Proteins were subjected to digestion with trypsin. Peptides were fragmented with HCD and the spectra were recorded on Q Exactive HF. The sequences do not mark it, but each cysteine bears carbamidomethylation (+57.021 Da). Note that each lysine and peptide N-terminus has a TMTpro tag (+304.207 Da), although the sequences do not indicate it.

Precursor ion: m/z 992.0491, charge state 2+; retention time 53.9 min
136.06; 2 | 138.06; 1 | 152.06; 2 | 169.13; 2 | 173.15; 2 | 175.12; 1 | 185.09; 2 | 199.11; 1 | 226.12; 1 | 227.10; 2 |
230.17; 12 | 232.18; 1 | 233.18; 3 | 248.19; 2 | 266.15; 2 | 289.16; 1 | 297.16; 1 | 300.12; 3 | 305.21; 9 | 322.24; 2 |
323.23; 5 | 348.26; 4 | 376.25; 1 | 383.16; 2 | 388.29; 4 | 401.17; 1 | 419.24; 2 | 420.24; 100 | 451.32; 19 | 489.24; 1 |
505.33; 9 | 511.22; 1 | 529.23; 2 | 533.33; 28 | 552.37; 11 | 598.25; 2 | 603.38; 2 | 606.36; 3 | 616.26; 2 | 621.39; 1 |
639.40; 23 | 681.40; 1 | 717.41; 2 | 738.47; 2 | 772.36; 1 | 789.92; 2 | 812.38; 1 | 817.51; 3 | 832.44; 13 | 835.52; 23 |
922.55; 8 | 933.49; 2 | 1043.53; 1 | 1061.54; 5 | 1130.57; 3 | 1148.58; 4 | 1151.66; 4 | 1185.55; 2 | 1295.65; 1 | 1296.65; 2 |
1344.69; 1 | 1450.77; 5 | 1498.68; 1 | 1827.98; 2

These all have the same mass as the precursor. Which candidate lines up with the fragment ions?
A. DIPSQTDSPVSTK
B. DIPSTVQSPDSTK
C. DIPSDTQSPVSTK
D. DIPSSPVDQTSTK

DIPSDTQSPVSTK, choice C. Matched b and y ions stand at 13 for A, 8 for B, 16 for C and 8 for D.

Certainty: confident, 99%
Explained peaks: 185.09: internal PS; 300.12: internal PSD; 305.21: cleaved tag; 401.17: internal PSDT; 420.24: b1; 451.32: y1; 505.33: a2; 529.23: internal PSDTQ; 533.33: b2; 552.37: y2; 616.26: internal PSDTQS; 621.39: y3-18; 639.40: y3; 717.41: b4; 738.47: y4; 817.51: y5-18; 832.44: b5; 835.52: y5; 922.55: y6; 933.49: b6; 1043.53: b7-18; 1061.54: b7; 1130.57: b8-18; 1148.58: b8; 1151.66: y8; 1344.69: b10; 1450.77: y11